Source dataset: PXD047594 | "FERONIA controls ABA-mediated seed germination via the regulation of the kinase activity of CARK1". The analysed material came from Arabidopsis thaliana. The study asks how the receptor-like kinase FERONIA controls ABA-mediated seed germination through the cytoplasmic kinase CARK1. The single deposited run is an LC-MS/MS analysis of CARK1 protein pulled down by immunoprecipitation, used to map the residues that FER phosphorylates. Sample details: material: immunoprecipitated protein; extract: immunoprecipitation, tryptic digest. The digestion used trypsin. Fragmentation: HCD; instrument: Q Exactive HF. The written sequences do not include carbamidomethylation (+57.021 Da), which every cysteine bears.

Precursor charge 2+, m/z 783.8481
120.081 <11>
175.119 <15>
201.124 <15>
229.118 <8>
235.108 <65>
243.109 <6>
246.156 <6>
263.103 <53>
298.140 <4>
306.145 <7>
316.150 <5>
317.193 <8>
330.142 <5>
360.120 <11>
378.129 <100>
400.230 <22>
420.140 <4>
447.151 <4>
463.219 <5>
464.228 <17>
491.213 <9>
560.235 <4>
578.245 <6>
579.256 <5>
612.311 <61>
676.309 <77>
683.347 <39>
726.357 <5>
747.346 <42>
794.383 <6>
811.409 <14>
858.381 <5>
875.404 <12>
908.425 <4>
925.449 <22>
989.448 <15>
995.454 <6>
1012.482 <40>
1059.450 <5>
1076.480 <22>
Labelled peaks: 378.129 = b3+, 676.309 = y6+, 235.108 = a2+, 612.311 = y6-CH4SO+, 263.103 = b2+, 747.346 = y7+, 1012.482 = y10-CH4SO+, 683.347 = y7-CH4SO+, 1076.480 = y10+, 400.230 = y4-CH4SO+, 925.449 = y9-CH4SO+, 464.228 = y4+, 175.119 = y1+, 201.124 = internal LS, 989.448 = y9+, 811.409 = y8-CH4SO+, 875.404 = y8+, 360.120 = b3-H2O+, 120.081 = imm. F, 491.213 = b4+, 229.118 = internal DL, 317.193 = y3+, 243.109 = internal NQ, 246.156 = y2+, 578.245 = b5+, 316.150 = internal DLS, 330.142 = internal SNQ, 579.256 = y5+, 463.219 = a4+, 858.381 = y8-NH3+, 1059.450 = y10-NH3+, 560.235 = b5-H2O+, 298.140 = internal DLS-H2O
Match: DFDLSNQAPDM(+15.99)AAR
Confidence in the match: high, 99%
PTMs: oxidation on M11
Chemical formula: C64H99N19O25S
Monoisotopic mass: 1565.6780 Da
Precursor error: +2.3 ppm
Intensity explained: 95%
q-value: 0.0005
Cleavage: one end was not made by the enzyme
Order taken from the database: D1-F2